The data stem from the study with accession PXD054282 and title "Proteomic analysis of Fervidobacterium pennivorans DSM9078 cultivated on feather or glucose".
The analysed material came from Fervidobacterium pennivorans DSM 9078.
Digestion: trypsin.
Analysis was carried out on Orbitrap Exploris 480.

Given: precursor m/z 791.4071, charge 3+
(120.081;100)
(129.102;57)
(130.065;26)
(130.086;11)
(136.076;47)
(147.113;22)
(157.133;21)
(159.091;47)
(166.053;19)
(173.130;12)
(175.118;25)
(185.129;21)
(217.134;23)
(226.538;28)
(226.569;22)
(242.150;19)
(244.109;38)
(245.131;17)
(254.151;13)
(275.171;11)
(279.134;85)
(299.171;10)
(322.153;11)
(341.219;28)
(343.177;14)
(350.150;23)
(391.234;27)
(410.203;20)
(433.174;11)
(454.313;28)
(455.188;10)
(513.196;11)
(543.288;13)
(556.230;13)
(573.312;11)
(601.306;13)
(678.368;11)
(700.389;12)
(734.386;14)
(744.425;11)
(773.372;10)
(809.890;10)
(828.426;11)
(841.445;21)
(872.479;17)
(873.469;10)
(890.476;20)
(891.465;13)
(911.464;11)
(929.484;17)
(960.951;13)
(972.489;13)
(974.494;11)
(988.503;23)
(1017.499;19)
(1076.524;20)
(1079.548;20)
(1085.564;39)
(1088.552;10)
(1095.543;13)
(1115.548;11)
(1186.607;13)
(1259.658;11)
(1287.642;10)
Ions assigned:
imm. F 120.081
y1-H2O 129.102
y1-NH3 130.086
imm. Y 136.076
y1 147.113
a2 157.133
imm. W 159.091
b2 185.129
y3 391.234
b4 454.313
y9²⁺ 543.288
b7 828.426
y7 841.445
b8-H2O 911.464
b8 929.484
y8 988.503
y9 1085.564
b10 1186.607
a11 1259.658
b11 1287.642
Putative peptide: IAIRW(ox)DGTWATPFYSSLPFK (prob. 0.70)
Neutral mass: 2371.199 Da